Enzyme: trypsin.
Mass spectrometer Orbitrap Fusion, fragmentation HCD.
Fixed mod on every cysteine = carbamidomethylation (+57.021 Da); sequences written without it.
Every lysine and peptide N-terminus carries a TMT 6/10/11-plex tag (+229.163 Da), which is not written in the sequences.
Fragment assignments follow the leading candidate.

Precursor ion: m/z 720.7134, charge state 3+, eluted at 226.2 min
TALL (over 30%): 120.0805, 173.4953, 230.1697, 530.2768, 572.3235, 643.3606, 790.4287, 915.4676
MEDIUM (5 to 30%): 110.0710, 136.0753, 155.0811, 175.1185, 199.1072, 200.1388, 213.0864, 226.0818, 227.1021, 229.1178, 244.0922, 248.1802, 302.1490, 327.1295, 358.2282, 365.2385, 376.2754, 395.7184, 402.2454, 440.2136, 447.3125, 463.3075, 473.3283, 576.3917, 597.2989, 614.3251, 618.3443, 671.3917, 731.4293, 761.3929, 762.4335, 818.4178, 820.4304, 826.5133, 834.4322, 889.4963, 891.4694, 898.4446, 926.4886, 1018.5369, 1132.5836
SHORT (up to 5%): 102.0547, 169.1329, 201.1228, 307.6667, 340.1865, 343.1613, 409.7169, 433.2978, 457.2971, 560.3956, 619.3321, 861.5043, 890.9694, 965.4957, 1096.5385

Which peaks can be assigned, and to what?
{"175.12": "y1 +R", "402.25": "y3 +NI", "614.33": "y5 +PD", "307.67": "y5²⁺", "761.39": "y6 +F", "818.42": "y7 +G", "915.47": "y8 +P", "530.28": "b4", "643.36": "b5 +L", "790.43": "b6 +F", "889.50": "b7 +V", "1018.54": "b8 +E", "1132.58": "b9 +N", "597.30": "y5-NH3", "898.44": "y8-NH3", "762.43": "a6", "861.50": "a7", "155.08": "internal PG", "201.12": "internal DL-CO", "213.09": "internal PD", "226.08": "internal EN-H2O", "229.12": "internal DL", "244.09": "internal EN", "302.15": "internal PGF", "327.13": "internal PDN", "343.16": "internal VEN", "440.21": "internal PDNI", "102.05": "immonium E", "120.08": "immonium F", "230.17": "cleaved tag"}

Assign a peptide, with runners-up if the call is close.
GGADLFVENLPGFPDNIR
How sure: 99%
Competing matches: none found

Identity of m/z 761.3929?
Peak m/z 761.3929 -> y6: the last 6 residues (FPDNIR), charge 1+.

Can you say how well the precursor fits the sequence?
Theoretical m/z 720.7144; mass error -1.4 ppm.

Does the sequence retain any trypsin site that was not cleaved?
It has none.

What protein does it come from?
Adipocyte plasma membrane-associated protein (APMAP, A0A287A6K7), residues 498 to 515; number of other genes with the same peptide: 6.